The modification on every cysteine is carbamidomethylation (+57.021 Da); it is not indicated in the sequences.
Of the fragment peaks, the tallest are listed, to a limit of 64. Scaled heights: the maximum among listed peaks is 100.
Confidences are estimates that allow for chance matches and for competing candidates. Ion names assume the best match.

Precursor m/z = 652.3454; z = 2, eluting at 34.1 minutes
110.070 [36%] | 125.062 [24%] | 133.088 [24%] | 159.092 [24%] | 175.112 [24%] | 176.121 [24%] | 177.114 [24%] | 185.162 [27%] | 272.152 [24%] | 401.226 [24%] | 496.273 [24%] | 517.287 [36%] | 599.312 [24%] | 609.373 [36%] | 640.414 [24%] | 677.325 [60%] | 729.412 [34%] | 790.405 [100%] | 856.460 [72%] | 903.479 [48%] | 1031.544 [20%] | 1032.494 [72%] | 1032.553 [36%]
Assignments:
y4	517.287
y5	677.325
y6	790.405
y7	903.479
y8	1032.553
b3	272.152
b5-H2O	496.273
b6-H2O	609.373
W immonium	159.092
Call: TGIEILCWGVR, confident
Modifications: only the fixed ones
Calculated mass: 1302.6754 Da
Cleavages seen: 5 of 10
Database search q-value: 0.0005
Order not shown by the fragments: T1-I3, W8-R11

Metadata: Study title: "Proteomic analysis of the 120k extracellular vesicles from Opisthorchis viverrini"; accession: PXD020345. The sample material stems from Opisthorchis viverrini. Sample conditions: material: 120k extracellular vesicles from adult worm excretory/secretory products; medium: RPMI 1640 with 1% glucose; extract: intravesicular cargo proteins (sonication release); fraction: gel slice 3. Protein cleavage by trypsin. The measurements were made on TripleTOF 6600.